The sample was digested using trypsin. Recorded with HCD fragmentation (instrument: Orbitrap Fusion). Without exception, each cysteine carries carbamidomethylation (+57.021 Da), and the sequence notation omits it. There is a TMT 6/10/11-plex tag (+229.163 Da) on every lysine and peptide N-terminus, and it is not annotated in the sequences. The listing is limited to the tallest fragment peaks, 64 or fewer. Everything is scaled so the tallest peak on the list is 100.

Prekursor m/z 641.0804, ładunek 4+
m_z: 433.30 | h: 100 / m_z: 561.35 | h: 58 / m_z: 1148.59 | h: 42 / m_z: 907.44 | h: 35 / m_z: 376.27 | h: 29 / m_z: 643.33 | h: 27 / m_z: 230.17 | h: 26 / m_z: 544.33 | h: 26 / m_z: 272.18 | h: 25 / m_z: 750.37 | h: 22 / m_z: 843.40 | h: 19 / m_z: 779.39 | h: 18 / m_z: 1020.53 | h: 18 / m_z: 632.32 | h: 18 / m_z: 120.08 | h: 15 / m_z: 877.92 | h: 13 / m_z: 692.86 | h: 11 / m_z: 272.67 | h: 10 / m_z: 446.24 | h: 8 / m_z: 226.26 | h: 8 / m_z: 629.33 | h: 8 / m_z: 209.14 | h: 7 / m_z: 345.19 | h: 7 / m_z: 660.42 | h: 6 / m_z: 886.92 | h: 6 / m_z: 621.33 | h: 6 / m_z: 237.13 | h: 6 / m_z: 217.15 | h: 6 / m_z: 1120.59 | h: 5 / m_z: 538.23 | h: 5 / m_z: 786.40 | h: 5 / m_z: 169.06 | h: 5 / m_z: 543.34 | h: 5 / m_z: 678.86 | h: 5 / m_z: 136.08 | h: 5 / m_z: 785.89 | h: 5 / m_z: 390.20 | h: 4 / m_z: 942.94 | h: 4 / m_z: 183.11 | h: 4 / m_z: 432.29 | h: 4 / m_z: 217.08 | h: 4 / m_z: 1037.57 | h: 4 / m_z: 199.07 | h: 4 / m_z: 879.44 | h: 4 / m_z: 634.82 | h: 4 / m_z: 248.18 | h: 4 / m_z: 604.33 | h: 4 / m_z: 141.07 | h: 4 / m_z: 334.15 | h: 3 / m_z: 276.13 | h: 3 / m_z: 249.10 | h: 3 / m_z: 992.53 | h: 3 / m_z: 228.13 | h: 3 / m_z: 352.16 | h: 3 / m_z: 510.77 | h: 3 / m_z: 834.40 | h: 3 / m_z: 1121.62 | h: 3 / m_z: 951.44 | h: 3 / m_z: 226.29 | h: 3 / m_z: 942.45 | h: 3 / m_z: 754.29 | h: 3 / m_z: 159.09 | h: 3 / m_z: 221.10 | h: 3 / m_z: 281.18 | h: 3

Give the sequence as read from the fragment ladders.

Converting the precursor at m/z 641.0804 (4+) to neutral mass gives 2560.292 Da.

y series, C-terminal residue first, counted from water plus a proton (19.018):
y1 376.27: +357.25 = K(+229.16)
y2 433.30: +57.03 = G
y3 561.35: +128.05 = Q
y4 660.42: +99.07 = V
Delta (MH+ - last y): 1900.88 = an unassigned stretch

b series from the N-terminal end, starting value H+ (1.007):
b1 345.19: +344.18 = D with the terminal +229.16
b2 446.24: +101.05 = T
b3 632.32: +186.08 = W
b4 779.39: +147.07 = F
b5 907.44: +128.05 = Q
b6 1020.53: +113.09 = L/I
b7 1148.59: +128.06 = Q

Between the cleavages of b 1148.59 and y 660.42, by the precursor mass: 753.30 = an unassigned stretch

Sequence with mass gaps: DTWFQLQ[753.30 Da]VQGK. Read L as L or I.

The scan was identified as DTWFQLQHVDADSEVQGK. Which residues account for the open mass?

753.30: HVDADSE, 753.293 by calculation
Total: 2560.296 Da calculated, 2560.292 Da from the precursor.

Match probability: 99%
Interpreted peaks:
ion	m/z
immonium F	120.08
immonium W	159.09
int. SE-18	199.07
int. HV-28	209.14
int. SE	217.08
y2^2+	217.15
int. VQ	228.13
tag ion	230.17
int. HV	237.13
y3-17^2+	272.67
int. FQ	276.13
y3^2+	281.18
int. WF	334.15
b1	345.19
int. HVD	352.16
y1	376.27
y2	433.30
b2	446.24
y3-18	543.34
y3-17	544.33
y3	561.35
a3	604.33
b3	632.32
b8-17^2+	634.82
b8^2+	643.33
y4	660.42
b9^2+	692.86
b10^2+	750.37
b4	779.39
b11^2+	785.89
b11^2+ 13C	786.40
b12-18^2+	834.40
b12^2+	843.40
b13-18^2+	877.92
b13^2+	886.92
b5	907.44
b14-17^2+	942.94
b14^2+	951.44
a6	992.53
b6	1020.53
a7	1120.59
b7	1148.59